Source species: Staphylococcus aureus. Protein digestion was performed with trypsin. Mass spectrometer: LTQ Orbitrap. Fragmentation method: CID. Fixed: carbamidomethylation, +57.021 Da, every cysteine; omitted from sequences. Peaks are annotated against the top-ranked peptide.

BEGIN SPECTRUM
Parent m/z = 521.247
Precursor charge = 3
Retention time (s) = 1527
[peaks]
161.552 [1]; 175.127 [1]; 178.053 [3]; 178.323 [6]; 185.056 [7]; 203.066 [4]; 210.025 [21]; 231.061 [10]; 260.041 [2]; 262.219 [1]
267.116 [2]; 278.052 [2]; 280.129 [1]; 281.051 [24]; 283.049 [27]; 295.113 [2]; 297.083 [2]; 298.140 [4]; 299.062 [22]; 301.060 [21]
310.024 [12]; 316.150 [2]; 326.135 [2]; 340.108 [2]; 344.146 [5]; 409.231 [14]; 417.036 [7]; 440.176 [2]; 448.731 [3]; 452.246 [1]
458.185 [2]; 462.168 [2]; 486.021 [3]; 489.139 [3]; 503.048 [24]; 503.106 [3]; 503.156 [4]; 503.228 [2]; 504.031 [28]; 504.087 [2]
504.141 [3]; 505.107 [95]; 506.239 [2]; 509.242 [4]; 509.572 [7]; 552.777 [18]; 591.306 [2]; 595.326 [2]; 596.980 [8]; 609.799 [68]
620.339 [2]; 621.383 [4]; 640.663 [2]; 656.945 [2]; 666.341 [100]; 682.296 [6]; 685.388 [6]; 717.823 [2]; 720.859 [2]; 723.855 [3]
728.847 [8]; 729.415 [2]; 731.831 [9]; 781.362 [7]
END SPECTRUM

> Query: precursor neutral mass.
1560.719 Da, from (m/z − 1.00728) × 3.

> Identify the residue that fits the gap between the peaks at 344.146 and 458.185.
The spacing of 114.039 matches asparagine (N), whose residue mass is 114.043.

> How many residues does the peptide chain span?
It contains 13 residues.

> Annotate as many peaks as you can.
ion	m/z
y5	620.339
y7++ +FE	448.731
y9++ +AH	552.777
y10++ +N	609.799
y11++ +I	666.341
y12++ +D	723.855
b2 +DD	231.061
b3 +I	344.146
b4 +N	458.185
b3-H2O	326.135
b4-H2O	440.176
a2	203.066
a3	316.150

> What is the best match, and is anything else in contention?
DDINAHFENYPVK
Posterior probability: 0.99

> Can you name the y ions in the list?
y5, y7, y9, y10, y11 and y12.

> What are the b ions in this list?
b2, b3 and b4.